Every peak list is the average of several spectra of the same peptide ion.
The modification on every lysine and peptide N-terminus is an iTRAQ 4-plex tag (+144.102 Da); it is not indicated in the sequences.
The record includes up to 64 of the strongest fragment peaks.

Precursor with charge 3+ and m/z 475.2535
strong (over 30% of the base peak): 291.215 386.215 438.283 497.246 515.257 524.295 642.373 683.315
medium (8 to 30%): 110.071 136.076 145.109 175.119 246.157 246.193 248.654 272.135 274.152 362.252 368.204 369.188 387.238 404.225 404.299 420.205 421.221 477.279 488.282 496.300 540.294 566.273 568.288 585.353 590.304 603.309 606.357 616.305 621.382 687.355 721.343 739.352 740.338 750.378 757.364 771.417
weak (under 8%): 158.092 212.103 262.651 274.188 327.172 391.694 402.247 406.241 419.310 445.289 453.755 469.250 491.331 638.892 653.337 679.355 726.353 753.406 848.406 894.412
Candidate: ELHEEGFFK
ID confidence: 99%
PTMs: only the fixed ones
Monoisotopic mass: 1422.7387 Da
Share of listed intensity explained: 48%
Cleavages seen: 8 of 8
Peak labels: 291.215 (y1), 438.283 (y2), 585.353 (y3), 642.373 (y4), 771.417 (y5), 386.215 (y5^2+), 274.152 (b1), 387.238 (b2), 524.295 (b3), 262.651 (b3^2+), 653.337 (b4), 327.172 (b4^2+), 391.694 (b5^2+), 420.205 (b6^2+), 274.188 (y1-NH3), 753.406 (y5-H2O), 246.157 (a1), 496.300 (a3), 469.250 (precursor-H2O^3+), 110.071 (Imm-H), 145.109 (whole tag)

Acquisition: Source species: Plasmodium falciparum. How were the ions fragmented? By HCD.